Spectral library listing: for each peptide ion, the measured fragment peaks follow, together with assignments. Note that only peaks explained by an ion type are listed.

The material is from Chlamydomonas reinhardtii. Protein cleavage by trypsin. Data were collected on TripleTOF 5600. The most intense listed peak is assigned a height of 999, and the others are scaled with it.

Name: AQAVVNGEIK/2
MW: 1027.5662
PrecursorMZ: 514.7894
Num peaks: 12
183.077 180 b2-NH3+
200.102 451 b2+
260.194 90 y2+
271.142 270 b3+
342.211 180 a4+
370.207 90 b4+
400.181 90 VNGE internal
446.254 180 y4+
560.306 180 y5+
659.372 999 y6+
758.451 451 y7+
829.476 729 y8+
Posterior probability: 0.99

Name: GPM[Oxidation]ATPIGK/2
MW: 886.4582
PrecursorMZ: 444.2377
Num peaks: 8
414.268 999 y4+
415.728 333 y8++
435.223 333 prec-H2O++
515.328 333 y5+
586.347 333 y6+
684.342 333 b7+
715.378 333 y7-H2O+
733.401 333 y7+
Posterior probability: 0.99